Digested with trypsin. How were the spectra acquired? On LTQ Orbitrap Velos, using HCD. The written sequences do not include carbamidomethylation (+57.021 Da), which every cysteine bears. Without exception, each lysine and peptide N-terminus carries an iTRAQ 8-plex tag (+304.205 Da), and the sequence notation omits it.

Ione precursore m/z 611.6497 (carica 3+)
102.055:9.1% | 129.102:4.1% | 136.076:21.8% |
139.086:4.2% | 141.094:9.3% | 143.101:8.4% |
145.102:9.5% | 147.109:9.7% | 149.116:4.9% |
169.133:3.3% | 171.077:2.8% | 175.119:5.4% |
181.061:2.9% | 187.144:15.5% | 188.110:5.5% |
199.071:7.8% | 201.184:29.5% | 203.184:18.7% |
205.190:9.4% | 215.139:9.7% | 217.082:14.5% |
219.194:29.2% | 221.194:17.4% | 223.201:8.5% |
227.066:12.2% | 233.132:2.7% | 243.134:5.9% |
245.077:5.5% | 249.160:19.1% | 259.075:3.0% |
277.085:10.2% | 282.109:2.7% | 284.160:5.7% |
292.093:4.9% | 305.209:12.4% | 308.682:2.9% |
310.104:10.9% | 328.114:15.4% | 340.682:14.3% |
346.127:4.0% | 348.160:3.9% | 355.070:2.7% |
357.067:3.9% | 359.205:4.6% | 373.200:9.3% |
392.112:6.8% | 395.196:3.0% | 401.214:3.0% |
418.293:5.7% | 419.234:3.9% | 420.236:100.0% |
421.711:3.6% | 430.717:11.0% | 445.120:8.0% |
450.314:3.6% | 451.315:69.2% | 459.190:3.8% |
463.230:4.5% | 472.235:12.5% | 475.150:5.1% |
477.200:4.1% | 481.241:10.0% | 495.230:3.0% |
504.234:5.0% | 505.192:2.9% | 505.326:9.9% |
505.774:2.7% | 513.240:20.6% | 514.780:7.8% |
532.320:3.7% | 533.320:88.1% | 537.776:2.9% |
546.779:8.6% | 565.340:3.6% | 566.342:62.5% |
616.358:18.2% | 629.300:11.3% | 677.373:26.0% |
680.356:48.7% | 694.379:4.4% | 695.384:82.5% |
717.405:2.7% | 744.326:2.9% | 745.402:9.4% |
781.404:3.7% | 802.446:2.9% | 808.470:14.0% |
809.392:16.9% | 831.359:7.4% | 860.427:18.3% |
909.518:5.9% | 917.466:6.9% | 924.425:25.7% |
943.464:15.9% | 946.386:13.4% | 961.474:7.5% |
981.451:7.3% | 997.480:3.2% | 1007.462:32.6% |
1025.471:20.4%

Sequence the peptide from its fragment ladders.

The precursor appears at m/z 611.6497 with charge 3+; its neutral mass is 1831.927 Da.

y fragments, read from the C-terminus, starting with one water and one proton (19.018):
y1 451.315: +432.297 = K(+304.21)
y2 566.342: +115.027 = D
y3 695.384: +129.042 = E
y4 808.470: +113.086 = L/I
y5 909.518: +101.048 = T
How far from the last y ion to MH+? 923.42 = an open gap

The b-ion series, read from the N-terminus, with a start of 1.007 (one proton):
b1 420.236: +419.229 = D with the terminal +304.21
b2 533.320: +113.084 = L/I
b3 680.356: +147.036 = M(+15.99)
b4 809.392: +129.036 = E
b5 924.425: +115.033 = D
b6 1025.471: +101.046 = T

Calculated mass 1831.933 Da; matched peptide DIM(ox)EDTIEDK. These steps cannot tell L from I.

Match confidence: confident, 99%
Peak identities: {"immonium E": 102.055, "int. TI-CO": 187.144, "int. DT-H2O": 199.071, "int. TI": 215.139, "int. DT": 217.082, "int. ED-H2O": 227.066, "int. IE": 243.134, "int. ED": 245.077, "int. M(ox)E-H2O": 259.075, "int. M(ox)E": 277.085, "intact tag": 305.209, "int. EDT-H2O": 328.114, "int. EDT": 346.127, "int. M(ox)ED": 392.112, "b1+": 420.236, "y1+": 451.315, "int. IM(ox)ED": 505.192, "a2+": 505.326, "b2+": 533.320, "y2+": 566.342, "b3-CH4SO+": 616.358, "y3-H2O+": 677.373, "b3+": 680.356, "y3+": 695.384, "b4-CH4SO+": 745.402, "a4+": 781.404, "y4+": 808.470, "b4+": 809.392, "b5-CH4SO+": 860.427, "y5+": 909.518, "b5+": 924.425, "b6-CH4SO+": 961.474, "a6+": 997.480, "b6-H2O+": 1007.462, "b6+": 1025.471}